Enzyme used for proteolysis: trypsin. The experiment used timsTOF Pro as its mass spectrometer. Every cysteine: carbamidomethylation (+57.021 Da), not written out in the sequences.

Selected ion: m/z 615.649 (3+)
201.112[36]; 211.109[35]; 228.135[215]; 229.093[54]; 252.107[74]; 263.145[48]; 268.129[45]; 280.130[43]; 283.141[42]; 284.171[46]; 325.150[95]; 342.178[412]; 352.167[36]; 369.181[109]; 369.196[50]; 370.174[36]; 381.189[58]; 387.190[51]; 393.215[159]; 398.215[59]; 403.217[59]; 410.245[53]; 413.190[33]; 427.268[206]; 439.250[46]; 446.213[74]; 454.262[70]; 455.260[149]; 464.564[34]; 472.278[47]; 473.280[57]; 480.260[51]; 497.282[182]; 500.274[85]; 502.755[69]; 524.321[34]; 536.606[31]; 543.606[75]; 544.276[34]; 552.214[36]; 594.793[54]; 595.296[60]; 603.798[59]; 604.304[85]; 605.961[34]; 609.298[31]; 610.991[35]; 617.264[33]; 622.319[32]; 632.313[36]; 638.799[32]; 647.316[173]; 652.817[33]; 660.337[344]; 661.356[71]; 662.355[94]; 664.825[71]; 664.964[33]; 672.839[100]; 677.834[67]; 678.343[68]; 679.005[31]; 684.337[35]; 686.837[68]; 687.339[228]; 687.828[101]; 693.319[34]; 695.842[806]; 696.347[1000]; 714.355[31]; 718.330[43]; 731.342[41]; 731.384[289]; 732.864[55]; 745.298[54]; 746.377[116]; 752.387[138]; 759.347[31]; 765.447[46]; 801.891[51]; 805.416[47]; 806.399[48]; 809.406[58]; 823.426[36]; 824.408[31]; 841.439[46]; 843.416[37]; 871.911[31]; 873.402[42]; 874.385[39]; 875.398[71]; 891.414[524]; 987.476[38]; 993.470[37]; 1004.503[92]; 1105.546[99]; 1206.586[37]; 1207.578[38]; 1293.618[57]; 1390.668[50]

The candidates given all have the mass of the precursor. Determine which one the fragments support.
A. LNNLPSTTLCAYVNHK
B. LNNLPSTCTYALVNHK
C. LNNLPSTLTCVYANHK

It's A: LNNLPSTTLCAYVNHK.

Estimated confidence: 0.99
Interpreted peaks: 211.11 b2-NH3 | 228.14 b2 | 229.09 internal NN | 252.11 internal NH | 284.17 y2 | 325.15 b3-NH3 | 342.18 b3 | 381.19 y3-NH3 | 387.19 internal PSTT | 398.22 y3 | 403.22 internal STTL | 427.27 a4 | 446.21 y7++ | 455.26 b4 | 480.26 y4-NH3 | 497.28 y4 | 500.27 internal PSTTL | 502.76 y8++ | 544.28 y9-H2O++ | 594.79 y10-H2O++ | 595.30 y10-NH3++ | 603.80 y10++ | 604.30 y10++ M+1 | 622.32 b6-NH3 | 638.80 y11-NH3++ | 647.32 y11++ | 660.34 y5 | 686.84 y12-H2O++ | 687.34 y12-NH3++ | 695.84 y12++ | 696.35 y12++ M+1 | 714.36 y6-NH3 | 731.38 y6 | 752.39 y13++ | 809.41 y14++ | 823.43 b8-H2O | 824.41 b8-NH3 | 841.44 b8 | 874.39 y7-NH3 | 891.41 y7 | 987.48 y8-NH3 | 1004.50 y8 | 1105.55 y9 | 1206.59 y10 | 1293.62 y11 | 1390.67 y12